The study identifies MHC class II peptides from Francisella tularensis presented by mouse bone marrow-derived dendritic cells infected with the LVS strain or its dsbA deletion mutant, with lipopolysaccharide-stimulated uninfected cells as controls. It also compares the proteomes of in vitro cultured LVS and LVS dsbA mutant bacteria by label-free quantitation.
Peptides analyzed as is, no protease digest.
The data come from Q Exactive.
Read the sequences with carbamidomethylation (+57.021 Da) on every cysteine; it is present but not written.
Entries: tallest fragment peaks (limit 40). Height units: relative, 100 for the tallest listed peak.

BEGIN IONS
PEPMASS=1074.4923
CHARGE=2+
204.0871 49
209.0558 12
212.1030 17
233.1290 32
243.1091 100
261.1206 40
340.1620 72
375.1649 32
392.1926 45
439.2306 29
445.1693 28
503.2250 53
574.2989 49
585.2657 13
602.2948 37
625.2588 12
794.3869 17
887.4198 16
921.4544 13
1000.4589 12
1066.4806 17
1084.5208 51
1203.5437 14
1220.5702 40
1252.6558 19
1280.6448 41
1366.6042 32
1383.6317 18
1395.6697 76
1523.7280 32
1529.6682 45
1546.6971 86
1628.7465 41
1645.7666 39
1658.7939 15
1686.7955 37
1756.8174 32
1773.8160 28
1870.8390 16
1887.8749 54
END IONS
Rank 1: YPNQVYYRPVDQYSNQN [0.99]
PTMs: none | Monoisotopic mass: 2146.9708 Da | Error: -0.4 ppm | Cleavages seen: 13 of 16 | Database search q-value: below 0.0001 | Observed mass: 2146.970 Da | Stretches of unproven order: Y1-P2, P9-V10, Q16-N17
What each peak is: 625.2588 [y5], 1220.5702 [y10], 1383.6317 [y11 +Y], 1546.6971 [y12 +Y], 1645.7666 [y13 +V], 261.1206 [b2 +YP], 375.1649 [b3 +N], 503.2250 [b4 +Q], 602.2948 [b5 +V], 1084.5208 [b8 +YYR], 1280.6448 [b10 +PV], 1395.6697 [b11 +D], 1523.7280 [b12 +Q], 1686.7955 [b13 +Y], 1773.8160 [b14 +S], 887.4198 [b14 2+], 1887.8749 [b15 +N], 243.1091 [y2-H2O], 445.1693 [y4-NH3], 1203.5437 [y10-NH3], 1366.6042 [y11-NH3], 1529.6682 [y12-NH3], 1628.7465 [y13-NH3], 585.2657 [b5-NH3], 1756.8174 [b14-NH3], 1870.8390 [b15-NH3], 233.1290 [a2], 574.2989 [a5], 1252.6558 [a10], 1658.7939 [a13], 212.1030 [PN internal], 340.1620 [PNQ internal], 439.2306 [PNQV internal]